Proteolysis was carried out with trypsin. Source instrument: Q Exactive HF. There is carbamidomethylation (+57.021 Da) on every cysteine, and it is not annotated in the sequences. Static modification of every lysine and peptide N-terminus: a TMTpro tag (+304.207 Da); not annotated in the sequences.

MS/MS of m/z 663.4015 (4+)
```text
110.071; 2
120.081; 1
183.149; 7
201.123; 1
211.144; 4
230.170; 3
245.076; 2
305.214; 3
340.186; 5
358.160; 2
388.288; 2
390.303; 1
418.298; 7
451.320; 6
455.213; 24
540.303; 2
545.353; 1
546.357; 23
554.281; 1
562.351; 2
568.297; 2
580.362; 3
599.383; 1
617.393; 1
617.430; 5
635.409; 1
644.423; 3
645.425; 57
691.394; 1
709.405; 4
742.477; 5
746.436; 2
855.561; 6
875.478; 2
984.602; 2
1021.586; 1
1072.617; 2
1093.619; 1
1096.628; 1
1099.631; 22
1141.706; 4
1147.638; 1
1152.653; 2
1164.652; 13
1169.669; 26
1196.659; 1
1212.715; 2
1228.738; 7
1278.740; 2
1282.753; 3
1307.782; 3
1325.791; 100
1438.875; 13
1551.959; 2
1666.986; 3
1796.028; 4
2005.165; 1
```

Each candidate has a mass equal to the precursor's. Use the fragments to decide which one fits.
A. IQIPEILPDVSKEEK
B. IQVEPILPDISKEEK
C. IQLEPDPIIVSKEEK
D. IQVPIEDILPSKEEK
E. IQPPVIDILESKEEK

Answer: D

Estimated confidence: very strong
Annotated peaks: y1 at 451.320 | y2 at 580.362 | y3 at 709.405 | y4 at 1141.706 | y5 at 1228.738 | y7 at 1438.875 | y8 at 1551.959 | y9 at 1666.986 | y10 at 1796.028 | b1 at 418.298 | b2 at 546.357 | b3 at 645.425 | b4 at 742.477 | b5 at 855.561 | b6 at 984.602 | b7 at 1099.631 | b8 at 1212.715 | b9 at 1325.791 | y2-18 at 562.351 | y3-18 at 691.394 | b9-18 at 1307.782 | a1 at 390.303 | a3 at 617.430 | internal PI-28 at 183.149 | internal PI at 211.144 | internal ED at 245.076 | internal PIE at 340.186 | internal IED at 358.160 | internal PIED at 455.213 | internal PIEDI at 568.297 | internal PSK-18 at 599.383 | internal PSK at 617.393 | internal PSKE at 746.436 | internal PSKEE at 875.478 | tag ion at 305.214